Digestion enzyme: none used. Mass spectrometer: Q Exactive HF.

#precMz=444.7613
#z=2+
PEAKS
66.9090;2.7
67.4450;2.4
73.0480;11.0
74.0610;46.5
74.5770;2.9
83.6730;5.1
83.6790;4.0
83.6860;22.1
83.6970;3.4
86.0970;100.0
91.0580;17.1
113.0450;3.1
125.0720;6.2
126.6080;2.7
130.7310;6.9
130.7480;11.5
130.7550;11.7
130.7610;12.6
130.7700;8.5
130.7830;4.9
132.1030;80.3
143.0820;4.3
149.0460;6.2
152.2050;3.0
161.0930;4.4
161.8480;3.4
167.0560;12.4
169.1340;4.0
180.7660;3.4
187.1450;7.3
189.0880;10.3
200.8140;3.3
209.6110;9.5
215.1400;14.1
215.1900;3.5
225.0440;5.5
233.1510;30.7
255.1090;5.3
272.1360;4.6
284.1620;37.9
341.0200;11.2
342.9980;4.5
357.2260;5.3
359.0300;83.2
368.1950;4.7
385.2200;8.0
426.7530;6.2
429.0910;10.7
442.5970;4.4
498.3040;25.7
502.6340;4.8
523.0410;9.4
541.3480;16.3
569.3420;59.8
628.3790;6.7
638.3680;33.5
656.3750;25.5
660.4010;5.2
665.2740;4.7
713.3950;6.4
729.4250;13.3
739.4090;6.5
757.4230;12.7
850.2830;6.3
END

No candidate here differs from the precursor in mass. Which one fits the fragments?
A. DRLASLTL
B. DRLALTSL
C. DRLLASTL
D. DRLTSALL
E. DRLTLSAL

Chosen: C (DRLLASTL).

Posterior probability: 0.99
Peak identities:
132.1030 → y1
233.1510 → y2
272.1360 → b2
385.2200 → b3
498.3040 → b4
569.3420 → b5
656.3750 → b6
757.4230 → b7
215.1400 → y2-H2O
255.1090 → b2-NH3
368.1950 → b3-NH3
638.3680 → b6-H2O
739.4090 → b7-H2O
357.2260 → a3
541.3480 → a5
628.3790 → a6
729.4250 → a7
161.0930 → internal-ST-CO
189.0880 → internal-ST
74.0610 → imm. T
86.0970 → imm. L/I